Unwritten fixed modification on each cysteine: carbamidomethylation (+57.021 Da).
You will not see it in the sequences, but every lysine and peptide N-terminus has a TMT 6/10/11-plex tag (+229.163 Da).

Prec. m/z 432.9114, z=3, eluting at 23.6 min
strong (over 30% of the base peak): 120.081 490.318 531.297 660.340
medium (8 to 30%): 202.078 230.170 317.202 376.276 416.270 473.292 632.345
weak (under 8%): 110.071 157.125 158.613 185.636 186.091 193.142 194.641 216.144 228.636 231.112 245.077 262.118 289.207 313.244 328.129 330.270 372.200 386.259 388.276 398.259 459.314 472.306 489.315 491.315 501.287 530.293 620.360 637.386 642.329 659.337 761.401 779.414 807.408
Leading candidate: SVDEFNK
Confidence: confident, 99%
Chemical formula: C52[13C]8H95N11[15N]2O18
Matched intensity: 85%
Bond coverage: 6 of 6
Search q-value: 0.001
Labelled peaks: 120.081: imm. F; 230.170: whole tag; 245.077: int(DE); 262.118: int(FN); 289.207: a1; 317.202: b1; 376.276: y1; 388.276: a2; 398.259: b2-H2O; 416.270: b2; 472.306: y2-H2O; 473.292: y2-NH3; 490.318: y2; 531.297: b3; 620.360: y3-NH3; 632.345: a4; 637.386: y3; 642.329: b4-H2O; 660.340: b4; 779.414: a5; 807.408: b5

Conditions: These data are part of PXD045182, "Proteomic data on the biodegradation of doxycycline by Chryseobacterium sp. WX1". Sample species: Chryseobacterium sp. P567. Sample conditions: strain: WX1; material: cells; time: 24 h; medium: doxycycline degradation medium. The proteins had been digested by trypsin. Precursors were fragmented using HCD; instrument: Orbitrap Exploris 480.